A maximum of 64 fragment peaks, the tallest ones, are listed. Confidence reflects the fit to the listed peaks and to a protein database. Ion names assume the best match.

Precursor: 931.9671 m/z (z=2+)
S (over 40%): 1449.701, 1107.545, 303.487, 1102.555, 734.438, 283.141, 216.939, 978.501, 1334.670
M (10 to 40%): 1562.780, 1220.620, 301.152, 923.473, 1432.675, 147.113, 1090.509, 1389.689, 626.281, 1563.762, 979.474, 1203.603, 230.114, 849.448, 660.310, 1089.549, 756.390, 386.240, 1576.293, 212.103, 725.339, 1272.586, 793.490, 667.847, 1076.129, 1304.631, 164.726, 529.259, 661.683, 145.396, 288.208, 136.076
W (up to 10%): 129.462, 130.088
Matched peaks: 130.09 -> y1-NH3, 147.11 -> y1, 212.10 -> b3-H2O, 230.11 -> b3, 283.14 -> b4-H2O, 301.15 -> b4, 529.26 -> b6, 626.28 -> b7-NH3, 667.85 -> y11++, 734.44 -> y6, 756.39 -> b8, 978.50 -> y8, 1090.51 -> y9-NH3, 1107.55 -> y9, 1203.60 -> y10-NH3, 1220.62 -> y10, 1334.67 -> y11, 1432.68 -> b13, 1449.70 -> y12, 1562.78 -> y13
Ranked matches:
#1 AGTAIDNIEEDFRNGLK	firm
Molecular formula: C79H127N23O29 | Calculated mass: 1861.9170 Da | Mass error: +1.4 ppm | Intensity explained: 58% | Bonds covered: 10 of 16 | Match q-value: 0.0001 | Observed mass: 1861.920 Da | Order taken from the database: A1-T3, E10-D11, F12-R13, N14-L16

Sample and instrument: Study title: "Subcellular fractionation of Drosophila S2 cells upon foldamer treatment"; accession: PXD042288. The sample was taken from Drosophila melanogaster. Sample details: material: cultured cells; medium: Schneider's Drosophila medium; time: 48 h. Digestion enzyme: trypsin. Run on Q Exactive HF, fragmented with HCD.